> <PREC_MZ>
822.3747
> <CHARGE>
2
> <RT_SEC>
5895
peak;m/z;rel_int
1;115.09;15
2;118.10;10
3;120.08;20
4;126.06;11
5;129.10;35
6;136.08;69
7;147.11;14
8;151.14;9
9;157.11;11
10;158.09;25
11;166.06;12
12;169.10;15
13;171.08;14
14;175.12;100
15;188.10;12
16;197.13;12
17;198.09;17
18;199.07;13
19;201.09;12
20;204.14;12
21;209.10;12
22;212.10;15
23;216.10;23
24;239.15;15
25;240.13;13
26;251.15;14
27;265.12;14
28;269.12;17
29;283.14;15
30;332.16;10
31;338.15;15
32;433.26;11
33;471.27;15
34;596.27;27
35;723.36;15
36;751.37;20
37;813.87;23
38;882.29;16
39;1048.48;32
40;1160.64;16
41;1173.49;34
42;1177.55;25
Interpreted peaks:
175.12	y1
596.27	y4
1173.49	y9
216.10	b2
471.27	b4
1048.48	b9
1177.55	b10
157.11	y1-H2O
158.09	y1-NH3
198.09	b2-H2O
199.07	b2-NH3
188.10	a2
813.87	parent-NH3(2+)
169.10	internal PA
332.16	internal PAY
136.08	imm(Y)
Top candidate: QSVRPAYMDEYER
Estimated confidence: 0.55
Precursor neutral mass: 1642.735 Da

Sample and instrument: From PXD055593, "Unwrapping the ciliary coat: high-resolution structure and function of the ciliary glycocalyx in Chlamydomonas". Organism(s): Chlamydomonas reinhardtii. Experimental condition: strain: M32; genotype: wild type; material: isolated cilia. Protease used: trypsin. The instrument was Q Exactive HF, and the fragmentation method was HCD.